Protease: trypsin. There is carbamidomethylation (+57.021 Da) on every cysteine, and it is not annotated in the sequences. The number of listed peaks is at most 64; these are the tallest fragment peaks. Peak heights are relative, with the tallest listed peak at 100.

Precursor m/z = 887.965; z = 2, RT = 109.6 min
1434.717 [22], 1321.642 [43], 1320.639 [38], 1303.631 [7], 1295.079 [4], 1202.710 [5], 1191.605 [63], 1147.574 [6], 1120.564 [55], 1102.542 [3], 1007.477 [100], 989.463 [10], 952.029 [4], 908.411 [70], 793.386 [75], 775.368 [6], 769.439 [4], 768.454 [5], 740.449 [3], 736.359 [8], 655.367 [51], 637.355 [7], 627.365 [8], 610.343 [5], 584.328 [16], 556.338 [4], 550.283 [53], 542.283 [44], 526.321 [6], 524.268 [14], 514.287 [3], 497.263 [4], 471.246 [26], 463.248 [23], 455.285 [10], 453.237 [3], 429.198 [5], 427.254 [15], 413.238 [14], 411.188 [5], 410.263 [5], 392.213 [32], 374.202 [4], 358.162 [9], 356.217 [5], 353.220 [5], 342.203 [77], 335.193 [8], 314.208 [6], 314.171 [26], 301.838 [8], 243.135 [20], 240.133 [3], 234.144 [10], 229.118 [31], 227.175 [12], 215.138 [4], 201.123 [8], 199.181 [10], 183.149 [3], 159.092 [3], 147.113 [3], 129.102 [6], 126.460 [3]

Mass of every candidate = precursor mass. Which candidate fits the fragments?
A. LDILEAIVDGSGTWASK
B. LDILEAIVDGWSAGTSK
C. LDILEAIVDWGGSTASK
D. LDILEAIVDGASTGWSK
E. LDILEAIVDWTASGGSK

Candidate B. Series b and y, matched ions: 15 for A, 19 for B, 15 for C, 15 for D and 14 for E.

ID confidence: high
Fragment matches:
1007.477 → y10
342.203 → b3
793.386 → y8
908.411 → y9
1191.605 → y12
1120.564 → y11
550.283 → y6
655.367 → b6
1321.642 → y13 13C
1320.639 → y13
392.213 → y4
229.118 → b2
314.171 → internal LEA
471.246 → internal DILE
463.248 → y5
243.135 → internal LE
584.328 → b5
427.254 → internal ILEA
413.238 → internal EAIV
227.175 → internal IL
455.285 → b4
989.463 → y10-H2O
199.181 → internal IL-CO
234.144 → y2
201.123 → a2
736.359 → y7
335.193 → y3
637.355 → b6-H2O
1303.631 → y13-NH3
129.102 → y1-H2O
775.368 → y8-H2O
314.208 → a3
356.217 → internal ILE
768.454 → b7
374.202 → y4-H2O
215.138 → internal LE-CO
556.338 → a5
147.113 → y1
1102.542 → y11-H2O
159.092 → immonium W